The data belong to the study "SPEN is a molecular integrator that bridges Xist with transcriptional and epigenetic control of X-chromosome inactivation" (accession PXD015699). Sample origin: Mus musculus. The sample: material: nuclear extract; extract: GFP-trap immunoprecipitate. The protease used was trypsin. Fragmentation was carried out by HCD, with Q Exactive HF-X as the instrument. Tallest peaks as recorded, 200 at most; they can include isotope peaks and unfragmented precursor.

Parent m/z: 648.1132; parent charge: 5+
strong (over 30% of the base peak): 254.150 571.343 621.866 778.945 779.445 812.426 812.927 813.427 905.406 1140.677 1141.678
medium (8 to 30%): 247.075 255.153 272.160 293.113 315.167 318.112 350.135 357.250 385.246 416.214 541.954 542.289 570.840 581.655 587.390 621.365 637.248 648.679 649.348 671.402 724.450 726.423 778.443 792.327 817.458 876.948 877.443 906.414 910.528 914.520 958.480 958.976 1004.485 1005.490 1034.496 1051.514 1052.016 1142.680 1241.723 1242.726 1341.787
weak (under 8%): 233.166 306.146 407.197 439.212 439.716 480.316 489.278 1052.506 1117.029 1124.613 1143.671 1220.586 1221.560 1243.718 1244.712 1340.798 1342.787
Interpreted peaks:
812.426: y14^2+
541.954: y14^3+
876.948: y15^2+
958.480: y16^2+
1051.514: y18^2+
1117.029: y19^2+
792.327: b7
1004.485: b9
318.112: int(MDA)
350.135: int(DAY)
542.289: y14^3+ iso1
812.927: y14^2+ iso1
813.427: y14^2+ iso2
877.443: y15^2+ iso1
958.976: y16^2+ iso1
1005.490: b9 iso1
1052.016: y18^2+ iso1
Proposed sequence: FFDHSGTLVMDAYEPEISRLHDSLATER, probability 90%
Modified residues: none; Precursor error: +1.6 ppm; Explained intensity: 33%; Backbone bonds with an ion: 6 of 27; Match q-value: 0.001; From protein: Signal peptidase complex subunit 2 (Spcs2, Q9CYN2); Residues: 196-223; Protein's organism: Mus musculus; Stretches of unproven order: F1-T7, L8-V9, D11-A12, P15-R28
Further peaks fit a co-eluting peptide: LSALSQVTPLLTNIEKGR (3+), giving b3 272.160, b4 385.246, y4 489.278, y7 817.458, y10 1140.677, y11 1241.723, y12 1340.798